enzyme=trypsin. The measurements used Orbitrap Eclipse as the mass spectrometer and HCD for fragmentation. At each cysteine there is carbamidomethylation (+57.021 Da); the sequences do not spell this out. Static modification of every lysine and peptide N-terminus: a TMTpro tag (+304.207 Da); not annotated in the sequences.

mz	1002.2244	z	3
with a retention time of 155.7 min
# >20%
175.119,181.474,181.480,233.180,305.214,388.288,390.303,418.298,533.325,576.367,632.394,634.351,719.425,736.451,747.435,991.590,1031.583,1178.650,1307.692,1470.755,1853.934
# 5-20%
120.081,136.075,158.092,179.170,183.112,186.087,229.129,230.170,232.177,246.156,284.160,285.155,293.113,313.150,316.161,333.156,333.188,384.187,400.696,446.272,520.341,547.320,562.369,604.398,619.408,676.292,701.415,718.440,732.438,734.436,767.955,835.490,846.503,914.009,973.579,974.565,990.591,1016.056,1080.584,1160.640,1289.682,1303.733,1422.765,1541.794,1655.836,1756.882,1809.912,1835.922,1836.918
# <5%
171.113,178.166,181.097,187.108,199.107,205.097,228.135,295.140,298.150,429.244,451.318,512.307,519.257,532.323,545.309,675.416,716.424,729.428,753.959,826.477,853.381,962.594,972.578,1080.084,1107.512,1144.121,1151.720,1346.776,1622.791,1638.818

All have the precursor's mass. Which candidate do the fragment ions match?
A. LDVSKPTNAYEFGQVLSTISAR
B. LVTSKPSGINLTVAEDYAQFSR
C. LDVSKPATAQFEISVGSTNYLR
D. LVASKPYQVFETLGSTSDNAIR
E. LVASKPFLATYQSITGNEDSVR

The answer is A. Matched b and y ions stand at 29 for A, 2 for B, 9 for C, 2 for D and 2 for E.

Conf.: 99%
Assignments:
imm(F) 120.081
imm(Y) 136.075
y1-NH3 158.092
internal PT-CO 171.113
y1 175.119
internal PT-H2O 181.097
internal NA 186.087
internal VS 187.108
internal PT 199.107
internal FG 205.097
internal QV 228.135
y2-NH3 229.129
y2 246.156
internal GQV 285.155
internal YE 293.113
internal PTN-H2O 295.140
intact tag 305.214
internal PTN 313.150
y3-NH3 316.161
internal FGQ 333.156
y3 333.188
internal PTNA 384.187
a1 390.303
b1 418.298
y4-NH3 429.244
y4 446.272
internal SK 520.341
b2 533.325
y5 547.320
b5^2 576.367
a3 604.398
internal VSK 619.408
b3 632.394
y6 634.351
b7^2 675.416
internal PTNAYE 676.292
b4-H2O 701.415
internal SKPT 718.440
b4 719.425
y7-H2O 729.428
b8^2 732.438
internal DVSK 734.436
y7 747.435
b9^2 767.955
y8 846.503
b11^2 914.009
y9 974.565
b13^2 1016.056
y10 1031.583
b14^2 1080.084
b14^2+i 1080.584
b5 1151.720
y11-H2O 1160.640
y11 1178.650
y12-H2O 1289.682
y12 1307.692
y13 1470.755
y14 1541.794
y15-NH3 1638.818
y15 1655.836
y16 1756.882
y17-H2O 1835.922
y17-NH3 1836.918
y17 1853.934